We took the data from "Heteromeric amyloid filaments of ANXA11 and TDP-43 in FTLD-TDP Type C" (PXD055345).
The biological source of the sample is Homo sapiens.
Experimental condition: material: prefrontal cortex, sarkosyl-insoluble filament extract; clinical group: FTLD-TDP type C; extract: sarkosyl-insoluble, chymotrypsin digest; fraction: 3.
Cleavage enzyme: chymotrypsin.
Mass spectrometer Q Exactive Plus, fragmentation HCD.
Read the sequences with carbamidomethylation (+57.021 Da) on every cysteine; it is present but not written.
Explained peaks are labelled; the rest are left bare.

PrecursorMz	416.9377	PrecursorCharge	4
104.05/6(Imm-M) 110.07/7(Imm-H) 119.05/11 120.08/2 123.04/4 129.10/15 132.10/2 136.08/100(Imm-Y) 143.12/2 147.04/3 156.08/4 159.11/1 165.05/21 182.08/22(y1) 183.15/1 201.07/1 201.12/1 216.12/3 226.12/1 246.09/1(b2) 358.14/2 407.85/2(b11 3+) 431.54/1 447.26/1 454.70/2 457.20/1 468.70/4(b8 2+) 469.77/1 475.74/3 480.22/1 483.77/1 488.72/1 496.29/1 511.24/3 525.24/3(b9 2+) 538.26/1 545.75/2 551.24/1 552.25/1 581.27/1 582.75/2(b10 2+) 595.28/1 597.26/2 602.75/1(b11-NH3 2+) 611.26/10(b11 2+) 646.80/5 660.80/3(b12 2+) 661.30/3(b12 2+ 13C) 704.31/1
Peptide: MNKCHAGHLN[+0.9840]GVYY - probable
Chemical formula: C72H105N21O21S2; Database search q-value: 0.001; Protein: Fibrinogen gamma chain (FGG, P02679); Protein positions: 362-375; Order taken from the database: M1-N2, K3-H8